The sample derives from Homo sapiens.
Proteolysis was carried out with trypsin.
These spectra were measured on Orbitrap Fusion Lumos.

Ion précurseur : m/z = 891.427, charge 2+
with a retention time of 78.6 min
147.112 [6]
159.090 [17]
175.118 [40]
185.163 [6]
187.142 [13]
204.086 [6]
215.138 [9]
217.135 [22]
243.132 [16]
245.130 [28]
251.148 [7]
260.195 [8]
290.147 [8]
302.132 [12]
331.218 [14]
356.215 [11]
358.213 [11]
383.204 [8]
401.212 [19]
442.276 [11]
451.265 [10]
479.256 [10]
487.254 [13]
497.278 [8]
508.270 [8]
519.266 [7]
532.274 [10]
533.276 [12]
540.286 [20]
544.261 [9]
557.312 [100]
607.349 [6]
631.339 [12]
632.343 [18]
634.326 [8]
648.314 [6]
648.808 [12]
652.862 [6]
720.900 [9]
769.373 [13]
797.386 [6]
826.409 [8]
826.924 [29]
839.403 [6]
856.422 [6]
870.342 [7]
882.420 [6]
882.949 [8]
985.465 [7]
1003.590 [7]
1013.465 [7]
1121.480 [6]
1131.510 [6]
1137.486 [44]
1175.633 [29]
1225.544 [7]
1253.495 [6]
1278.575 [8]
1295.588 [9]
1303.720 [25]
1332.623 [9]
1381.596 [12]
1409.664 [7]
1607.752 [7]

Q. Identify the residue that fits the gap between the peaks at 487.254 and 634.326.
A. The residue mass of phenylalanine (F) is 147.068, which matches the gap of 147.072.

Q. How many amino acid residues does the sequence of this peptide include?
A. 14 residues long.

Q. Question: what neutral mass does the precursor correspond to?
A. Subtract 1.00728 from the m/z and multiply the result by 2: 1780.839 Da.

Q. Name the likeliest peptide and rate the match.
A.
1. MLIEFYESPDPERR (confident, 99%)

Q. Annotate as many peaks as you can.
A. y1 (175.118), int. IE-CO (215.138), a2 (217.135), int. IE (243.132), b2 (245.130), y2 (331.218), int. LIE (356.215), b3 (358.213), int. PER (383.204), b4 (487.254), y4-NH3 (540.286), y4 (557.312), b5 (634.326), y10^2 (648.314), y12^2 (769.373), b6 (797.386), y7-NH3 (839.403), y7 (856.422), p-H2O^2 (882.420), y8 (985.465), b8 (1013.465), y9-NH3 (1131.510), b10 (1225.544), y10-NH3 (1278.575), y10 (1295.588), b13 (1607.752)

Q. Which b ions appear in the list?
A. b2, b3, b4, b5, b6, b8, b10 and b13.